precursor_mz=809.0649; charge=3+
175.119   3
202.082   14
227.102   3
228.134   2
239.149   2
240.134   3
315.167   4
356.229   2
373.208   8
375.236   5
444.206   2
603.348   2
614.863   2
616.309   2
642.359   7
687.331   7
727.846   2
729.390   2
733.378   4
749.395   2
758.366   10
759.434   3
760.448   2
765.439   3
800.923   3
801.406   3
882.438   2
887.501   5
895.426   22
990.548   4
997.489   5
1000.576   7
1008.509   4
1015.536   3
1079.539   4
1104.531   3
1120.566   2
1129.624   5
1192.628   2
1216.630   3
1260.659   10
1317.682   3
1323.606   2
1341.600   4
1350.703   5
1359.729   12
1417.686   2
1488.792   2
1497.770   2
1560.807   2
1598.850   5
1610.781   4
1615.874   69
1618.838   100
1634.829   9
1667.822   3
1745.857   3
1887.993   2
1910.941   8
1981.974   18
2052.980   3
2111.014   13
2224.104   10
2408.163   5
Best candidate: SNLEAFEHFGTLAIHAGQEPEK
Confidence in the match: 99%
PTMs: none | Chemical formula: C108H161N29O35 | Calculated monoisotopic mass: 2424.1710 Da | Precursor error: +0.8 ppm | Protein match: cystathionine gamma-lyase (NEMVEDRAFT_v1g184363, A7S143) | Residues: 7-28 | Neutral mass: 2424.173 Da | Stretches of unproven order: S1-N2, G10-T11, G17-E19, P20-K22
Explained peaks: 373.208: y3; 687.331: y6; 758.366: y7; 895.426: y8; 1008.509: y9; 1079.539: y10; 1192.628: y11; 1350.703: y13; 1497.770: y14; 749.395: y14++; 1634.829: y15; 882.438: y16++; 1910.941: y17; 1981.974: y18; 2111.014: y19; 2224.104: y20; 202.082: b2; 315.167: b3; 444.206: b4; 1417.686: b13; 1667.822: b15; 2052.980: b19; 1745.857: y16-H2O

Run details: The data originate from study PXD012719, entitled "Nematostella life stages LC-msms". The sample was taken from Nematostella vectensis. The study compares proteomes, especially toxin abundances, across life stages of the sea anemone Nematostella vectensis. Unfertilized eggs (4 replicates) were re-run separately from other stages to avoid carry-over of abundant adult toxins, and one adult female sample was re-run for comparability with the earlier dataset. Enzyme: trypsin. The measurements were made on Q Exactive. Note that fragments of known charge are reported as if singly charged.